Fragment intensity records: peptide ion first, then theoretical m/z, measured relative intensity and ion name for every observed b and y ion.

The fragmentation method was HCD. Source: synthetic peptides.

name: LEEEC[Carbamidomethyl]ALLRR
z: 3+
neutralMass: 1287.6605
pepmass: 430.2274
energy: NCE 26
mass: [175.119, 243.134, 314.716, 394.732, 459.253, 523.774, 588.296]
rel: [3, 11, 1, 8, 13, 100, 86]
assignment: ["y1", "b2", "y5^2+", "y6^2+", "y7^2+", "y8^2+", "y9^2+"]

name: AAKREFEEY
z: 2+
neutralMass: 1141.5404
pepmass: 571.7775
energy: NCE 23
mass: [182.081, 311.124, 416.719, 427.278, 440.166, 481.241, 500.740, 536.259, 556.320, 703.389, 832.431, 872.378, 961.474, 1000.473]
rel: [15, 10, 11, 2, 3, 100, 11, 8, 2, 10, 35, 7, 18, 5]
assignment: ["y1", "y2", "b7^2+", "b4", "y3", "b8^2+", "y7^2+", "y8^2+", "b5", "b6", "b7", "y6", "b8", "y7"]

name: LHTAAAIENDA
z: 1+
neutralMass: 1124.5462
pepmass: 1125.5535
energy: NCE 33
mass: [251.150, 352.198, 423.235, 494.272, 565.309, 678.393, 807.436]
rel: [100, 46, 25, 52, 82, 28, 8]
assignment: ["b2", "b3", "b4", "b5", "b6", "b7", "b8"]

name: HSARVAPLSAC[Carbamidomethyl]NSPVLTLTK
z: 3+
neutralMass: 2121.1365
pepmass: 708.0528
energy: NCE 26
mass: [147.113, 225.098, 248.160, 311.675, 360.201, 361.245, 386.252, 416.743, 460.259, 462.292, 495.778, 566.805, 575.376, 575.793, 602.324, 622.342, 632.814, 674.445, 676.330, 702.382, 750.908, 771.497, 774.391, 830.933, 832.479, 858.529, 881.457, 919.511, 937.999, 949.530, 972.572, 988.523, 990.548, 993.046, 1132.603, 1150.579, 1203.640, 1290.672]
rel: [4, 4, 10, 6, 7, 7, 7, 14, 23, 11, 21, 11, 7, 21, 5, 12, 19, 1, 41, 100, 7, 43, 11, 9, 13, 22, 7, 7, 2, 7, 24, 2, 15, 15, 14, 2, 6, 5]
assignment: ["y1", "b2", "y2", "b6^2+", "b7^2+", "y3", "y7^2+", "b8^2+", "b9^2+", "y4", "b10^2+", "y10^2+", "y5", "b11^2+", "y11^2+", "b6", "b12^2+", "y6", "b13^2+", "y13^2+", "y14^2+", "y7", "b15^2+", "b16^2+", "b8", "y8", "b17^2+", "b9", "b18^2+", "y18^2+", "y9", "b19^2+", "b10", "y19^2+", "y10", "b11", "y11", "y12"]

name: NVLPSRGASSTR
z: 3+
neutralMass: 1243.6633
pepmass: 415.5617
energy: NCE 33
mass: [175.119, 214.119, 327.203, 367.699, 411.215, 450.231, 459.741, 516.283, 521.268, 565.817, 578.289]
rel: [7, 13, 3, 2, 5, 1, 100, 83, 2, 6, 7]
assignment: ["y1", "b2", "b3", "y7^2+", "y8^2+", "y4", "y9^2+", "y10^2+", "y5", "y11^2+", "y6"]

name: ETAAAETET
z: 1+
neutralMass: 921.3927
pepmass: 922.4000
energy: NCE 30
mass: [231.098, 302.135, 350.156, 373.172, 444.209, 573.251, 674.299]
rel: [78, 93, 24, 100, 90, 36, 34]
assignment: ["b2", "b3", "y3", "b4", "b5", "b6", "b7"]

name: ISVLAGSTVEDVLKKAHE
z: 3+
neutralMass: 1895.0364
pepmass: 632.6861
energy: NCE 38
mass: [148.060, 201.123, 285.119, 300.192, 356.156, 412.753, 470.267, 484.251, 534.788, 584.322, 612.346, 634.846, 678.362, 706.873, 725.430, 742.391, 798.933, 824.499, 848.467, 891.983, 939.526, 1068.568, 1167.637, 1268.684, 1355.717, 1412.738]
rel: [38, 97, 100, 67, 39, 4, 8, 62, 13, 21, 58, 21, 17, 51, 50, 63, 26, 28, 7, 7, 43, 59, 24, 13, 7, 13]
assignment: ["y1", "b2", "y2", "b3", "y3", "y7^2+", "y8^2+", "y4", "y9^2+", "y10^2+", "y5", "y11^2+", "y12^2+", "y13^2+", "y6", "y14^2+", "y15^2+", "y7", "y16^2+", "y17^2+", "y8", "y9", "y10", "y11", "y12", "y13"]

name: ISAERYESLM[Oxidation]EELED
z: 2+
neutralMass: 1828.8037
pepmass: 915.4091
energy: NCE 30
mass: [134.045, 201.123, 263.087, 376.171, 525.267, 557.304, 598.784, 663.306, 720.367, 727.827, 849.410, 936.442, 1049.526, 1196.562, 1325.604, 1454.647, 1567.731]
rel: [11, 11, 33, 24, 13, 23, 52, 64, 23, 64, 100, 51, 99, 64, 39, 82, 23]
assignment: ["y1", "b2", "y2", "y3", "b9^2+", "b5", "b10^2+", "b11^2+", "b6", "b12^2+", "b7", "b8", "b9", "b10", "b11", "b12", "b13"]

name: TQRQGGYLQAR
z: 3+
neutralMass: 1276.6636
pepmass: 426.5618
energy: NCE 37
mass: [175.119, 230.114, 244.153, 246.156, 354.195, 374.215, 386.215, 396.193, 487.299, 514.273, 516.765, 524.786, 571.295, 588.815, 628.316, 650.362, 707.383, 764.405, 791.379, 892.464]
rel: [61, 6, 3, 38, 1, 100, 12, 3, 91, 3, 8, 31, 8, 30, 37, 16, 11, 27, 15, 9]
assignment: ["y1", "b2", "y4^2+", "y2", "y6^2+", "y3", "b3", "b7^2+", "y4", "b4", "b9^2+", "y9^2+", "b5", "y10^2+", "b6", "y5", "y6", "y7", "b7", "y8"]